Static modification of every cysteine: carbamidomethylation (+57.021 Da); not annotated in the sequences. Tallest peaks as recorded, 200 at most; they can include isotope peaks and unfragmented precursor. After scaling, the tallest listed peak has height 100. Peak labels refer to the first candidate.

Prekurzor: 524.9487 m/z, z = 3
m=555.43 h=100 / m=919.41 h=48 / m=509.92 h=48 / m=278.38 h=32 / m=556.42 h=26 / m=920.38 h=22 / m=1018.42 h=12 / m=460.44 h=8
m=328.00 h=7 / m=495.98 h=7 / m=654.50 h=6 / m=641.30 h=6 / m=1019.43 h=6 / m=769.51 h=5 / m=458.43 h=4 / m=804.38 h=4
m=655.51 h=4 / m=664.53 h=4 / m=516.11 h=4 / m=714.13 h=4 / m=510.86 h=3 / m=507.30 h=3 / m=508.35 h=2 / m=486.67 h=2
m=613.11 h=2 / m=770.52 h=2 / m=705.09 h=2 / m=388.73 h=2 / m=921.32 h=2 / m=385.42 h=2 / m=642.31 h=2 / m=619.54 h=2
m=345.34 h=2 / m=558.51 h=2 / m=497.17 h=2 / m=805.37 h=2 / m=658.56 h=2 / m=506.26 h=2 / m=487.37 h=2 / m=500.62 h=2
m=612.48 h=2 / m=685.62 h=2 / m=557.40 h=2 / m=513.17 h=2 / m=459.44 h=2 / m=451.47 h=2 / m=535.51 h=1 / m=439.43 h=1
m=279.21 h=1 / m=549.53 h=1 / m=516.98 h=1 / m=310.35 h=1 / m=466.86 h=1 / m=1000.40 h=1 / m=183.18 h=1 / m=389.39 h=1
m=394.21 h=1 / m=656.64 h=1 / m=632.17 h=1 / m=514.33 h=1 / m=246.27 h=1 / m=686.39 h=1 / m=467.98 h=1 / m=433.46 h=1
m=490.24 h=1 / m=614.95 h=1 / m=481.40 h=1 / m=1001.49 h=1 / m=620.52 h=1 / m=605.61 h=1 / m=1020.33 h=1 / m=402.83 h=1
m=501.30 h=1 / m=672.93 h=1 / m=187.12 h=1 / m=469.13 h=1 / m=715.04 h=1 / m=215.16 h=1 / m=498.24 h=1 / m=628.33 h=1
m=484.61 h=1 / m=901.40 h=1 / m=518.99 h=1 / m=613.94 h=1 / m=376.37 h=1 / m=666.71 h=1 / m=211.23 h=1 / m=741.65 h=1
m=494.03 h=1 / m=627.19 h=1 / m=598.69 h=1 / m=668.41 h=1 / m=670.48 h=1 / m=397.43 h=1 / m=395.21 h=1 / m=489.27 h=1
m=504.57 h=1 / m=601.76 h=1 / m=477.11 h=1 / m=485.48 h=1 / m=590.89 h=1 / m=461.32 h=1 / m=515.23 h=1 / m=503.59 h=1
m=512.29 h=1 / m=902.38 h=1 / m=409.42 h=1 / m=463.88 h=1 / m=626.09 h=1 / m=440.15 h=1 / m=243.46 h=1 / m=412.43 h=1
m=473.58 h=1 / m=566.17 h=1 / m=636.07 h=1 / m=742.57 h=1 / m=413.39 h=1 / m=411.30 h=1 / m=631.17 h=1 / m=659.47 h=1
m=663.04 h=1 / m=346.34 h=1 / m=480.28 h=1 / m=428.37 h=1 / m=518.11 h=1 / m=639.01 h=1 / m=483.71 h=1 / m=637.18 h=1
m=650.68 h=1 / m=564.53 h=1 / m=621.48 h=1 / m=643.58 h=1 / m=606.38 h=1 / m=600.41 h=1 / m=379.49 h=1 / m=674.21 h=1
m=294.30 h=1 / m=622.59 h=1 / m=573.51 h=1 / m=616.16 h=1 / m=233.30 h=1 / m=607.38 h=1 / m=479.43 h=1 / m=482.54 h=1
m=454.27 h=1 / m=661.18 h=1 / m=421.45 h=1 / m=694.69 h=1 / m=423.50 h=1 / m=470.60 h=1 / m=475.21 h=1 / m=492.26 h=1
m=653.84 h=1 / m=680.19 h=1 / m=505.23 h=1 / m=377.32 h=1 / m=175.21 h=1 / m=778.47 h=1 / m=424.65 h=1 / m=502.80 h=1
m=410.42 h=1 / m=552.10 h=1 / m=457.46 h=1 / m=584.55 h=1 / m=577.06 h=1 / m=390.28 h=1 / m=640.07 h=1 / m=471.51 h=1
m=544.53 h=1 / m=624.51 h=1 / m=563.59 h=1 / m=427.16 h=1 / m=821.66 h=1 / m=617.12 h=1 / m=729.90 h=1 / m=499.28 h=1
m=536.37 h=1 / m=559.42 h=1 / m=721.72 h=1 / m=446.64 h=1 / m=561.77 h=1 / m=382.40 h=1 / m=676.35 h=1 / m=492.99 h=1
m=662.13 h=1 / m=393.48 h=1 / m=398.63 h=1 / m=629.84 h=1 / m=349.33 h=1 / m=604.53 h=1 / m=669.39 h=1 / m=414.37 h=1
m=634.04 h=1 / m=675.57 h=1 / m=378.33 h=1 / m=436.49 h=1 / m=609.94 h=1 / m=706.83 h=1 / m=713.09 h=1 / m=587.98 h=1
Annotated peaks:
y4	458.43
y5	555.43
y5^2+	278.38
y6	654.50
y6^2+	328.00
y7	769.51
y7^2+	385.42
b5	641.30
b6	804.38
b7	919.41
b7^2+	460.44
b8	1018.42
b8^2+	509.92
b11^2+	664.53
b12^2+	714.13
b12-H2O^2+	705.09
y4 M+1	459.44
y5 M+1	556.42
b5 M+1	642.31
y7 M+1	770.52
b6 M+1	805.37
b7 M+1	920.38
b8 M+1	1019.43
Leading candidate: LPWEDYDVPLVVK (very high, 99%)
Mods: none | Error: +0.5 ppm | Cleavages seen: 7 of 12 | Stretches of unproven order: L1-D5, L10-V11

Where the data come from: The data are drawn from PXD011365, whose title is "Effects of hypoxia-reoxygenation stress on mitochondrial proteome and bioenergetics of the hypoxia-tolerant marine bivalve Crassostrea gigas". Sample origin: Magallana gigas. Protease used: trypsin. MS2 resolution: low (0.5 m/z tolerance).